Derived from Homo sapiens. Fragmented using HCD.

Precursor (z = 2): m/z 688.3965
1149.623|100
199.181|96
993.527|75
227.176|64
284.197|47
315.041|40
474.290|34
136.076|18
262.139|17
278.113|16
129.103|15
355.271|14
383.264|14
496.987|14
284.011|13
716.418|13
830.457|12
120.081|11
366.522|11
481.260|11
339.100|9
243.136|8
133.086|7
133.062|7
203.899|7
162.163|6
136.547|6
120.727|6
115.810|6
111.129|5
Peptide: LLGVYNLEIVDK
Assignment confidence: secure
PTMs: none; Molecular formula: C64H106N14O19; Theoretical neutral mass: 1374.7759 Da; Source protein: Hyccin (HYCC1, Q9BYI3); Taxon: Homo sapiens; Residues whose order the peaks leave open: L7-E8, I9-V10, D11-K12
Assigned peaks:
mz,ion
262.139,y2
474.290,y4
716.418,y6
830.457,y7
993.527,y8
1149.623,y10
227.176,b2
284.197,b3
383.264,b4
129.103,y1-H2O
199.181,a2
355.271,a4
243.136,int LE
278.113,int YN
136.076,immonium Y